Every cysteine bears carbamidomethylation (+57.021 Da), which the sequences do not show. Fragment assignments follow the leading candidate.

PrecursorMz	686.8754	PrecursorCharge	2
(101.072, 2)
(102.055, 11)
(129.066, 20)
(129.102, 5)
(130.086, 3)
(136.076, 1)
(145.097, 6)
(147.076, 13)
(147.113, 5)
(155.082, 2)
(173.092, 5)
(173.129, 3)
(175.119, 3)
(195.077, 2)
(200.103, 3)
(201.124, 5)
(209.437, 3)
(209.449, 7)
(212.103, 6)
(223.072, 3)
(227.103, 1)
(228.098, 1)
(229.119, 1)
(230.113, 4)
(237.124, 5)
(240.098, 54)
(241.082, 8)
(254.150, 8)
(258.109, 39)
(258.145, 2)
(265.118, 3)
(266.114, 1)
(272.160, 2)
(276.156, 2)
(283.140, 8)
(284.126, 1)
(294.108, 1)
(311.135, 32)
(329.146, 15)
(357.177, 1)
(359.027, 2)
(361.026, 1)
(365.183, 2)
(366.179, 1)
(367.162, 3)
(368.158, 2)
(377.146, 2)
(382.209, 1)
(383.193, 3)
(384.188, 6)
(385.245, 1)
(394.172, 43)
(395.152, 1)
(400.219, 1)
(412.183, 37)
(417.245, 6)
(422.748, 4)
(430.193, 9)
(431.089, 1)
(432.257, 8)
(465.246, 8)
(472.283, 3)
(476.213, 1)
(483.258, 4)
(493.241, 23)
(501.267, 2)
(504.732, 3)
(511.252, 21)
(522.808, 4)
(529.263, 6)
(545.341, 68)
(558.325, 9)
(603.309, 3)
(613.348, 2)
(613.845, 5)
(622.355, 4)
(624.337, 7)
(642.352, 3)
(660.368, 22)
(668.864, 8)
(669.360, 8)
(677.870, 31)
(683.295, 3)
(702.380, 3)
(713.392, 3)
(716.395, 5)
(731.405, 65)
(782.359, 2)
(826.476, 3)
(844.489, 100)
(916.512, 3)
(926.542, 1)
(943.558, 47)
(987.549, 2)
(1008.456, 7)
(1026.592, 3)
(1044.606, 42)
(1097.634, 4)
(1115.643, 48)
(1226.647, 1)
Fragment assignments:
m/z 147.11: y1
m/z 276.16: y2
m/z 432.26: y3
m/z 545.34: y4
m/z 660.37: y5
m/z 731.41: y6
m/z 844.49: y7
m/z 422.75: y7^2+
m/z 943.56: y8
m/z 472.28: y8^2+
m/z 1044.61: y9
m/z 522.81: y9^2+
m/z 1115.64: y10
m/z 558.33: y10^2+
m/z 622.36: y11^2+
m/z 258.11: b2
m/z 329.15: b3
m/z 430.19: b4
m/z 529.26: b5
m/z 642.35: b6
m/z 1226.65: b11
m/z 129.10: y1-H2O
m/z 130.09: y1-NH3
m/z 258.15: y2-H2O
m/z 826.48: y7-H2O
m/z 1026.59: y9-H2O
m/z 1097.63: y10-H2O
m/z 613.35: y11-H2O^2+
m/z 613.85: y11-NH3^2+
m/z 240.10: b2-H2O
m/z 241.08: b2-NH3
m/z 311.14: b3-H2O
m/z 412.18: b4-H2O
m/z 511.25: b5-H2O
m/z 624.34: b6-H2O
m/z 102.06: a1
m/z 230.11: a2
m/z 501.27: a5
m/z 677.87: p-H2O^2+
m/z 145.10: int. AT-CO
m/z 155.08: int. AT-H2O
m/z 173.09: int. AT
m/z 173.13: int. TV-CO
m/z 200.10: int. QA
m/z 201.12: int. TV
m/z 229.12: int. DI
m/z 254.15: int. ATV-H2O
m/z 272.16: int. ATV
m/z 385.25: int. ATVI
m/z 400.22: int. QATV
m/z 101.07: imm(Q)
Likeliest peptide: EQATVIADIREK
Confidence in the match: 99%
Mods: none | Chemical formula: C58H101N17O21 | Protein: H-NS histone family protein (H16_B0227, Q0K4P6) | Protein positions: 25-36 | Neutral mass: 1371.736 Da

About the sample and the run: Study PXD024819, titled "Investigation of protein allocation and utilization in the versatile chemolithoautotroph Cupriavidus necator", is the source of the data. The material is from Cupriavidus necator H16. Experimental condition: strain: H16 (DSM 428); genome: GCA_000009285.2; material: whole cells; setting: chemostat steady state; medium: minimal medium, ammonium limitation (fructose carbon source); dilution rate: 0.25 per hour. The digest was prepared with trypsin. Peptides were fragmented with HCD and the spectra were recorded on Q Exactive HF.